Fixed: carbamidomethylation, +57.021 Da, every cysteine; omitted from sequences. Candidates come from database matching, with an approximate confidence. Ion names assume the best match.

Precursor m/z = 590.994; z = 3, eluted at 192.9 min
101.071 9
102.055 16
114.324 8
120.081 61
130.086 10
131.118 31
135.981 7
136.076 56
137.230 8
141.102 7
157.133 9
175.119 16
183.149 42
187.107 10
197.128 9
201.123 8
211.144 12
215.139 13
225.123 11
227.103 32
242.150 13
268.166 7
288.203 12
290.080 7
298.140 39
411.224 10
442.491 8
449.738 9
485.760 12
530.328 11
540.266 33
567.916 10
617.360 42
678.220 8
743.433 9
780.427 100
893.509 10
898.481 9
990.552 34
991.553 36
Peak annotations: 101.071 -> Q immonium; 102.055 -> E immonium; 136.076 -> Y immonium; 175.119 -> y1; 183.149 -> internal PI-CO; 201.123 -> internal SL; 211.144 -> internal PI; 225.123 -> b2-NH3; 227.103 -> internal PE; 242.150 -> b2; 288.203 -> y2; 298.140 -> internal PEA; 411.224 -> internal PEAL; 530.328 -> y4; 540.266 -> internal PEALE; 617.360 -> y5; 780.427 -> y6; 893.509 -> y7; 990.552 -> y8; 991.553 -> b9
Interpretation: LQPEALEPIYSLELR
Assignment confidence: very high
Calculated monoisotopic mass: 1769.9564 Da | Explained intensity: 68% | Protein: AP-5 complex subunit beta-1 (AP5B1, Q2VPB7) | Position in protein: 682-696 | Taxon: Homo sapiens | Measured neutral mass: 1769.960 Da | Order not fixed by the main ion series: L1-Q2, P3-E7, L12-E13

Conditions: The sample material stems from Homo sapiens. Peptides were produced with trypsin as the protease. The data were collected using HCD fragmentation.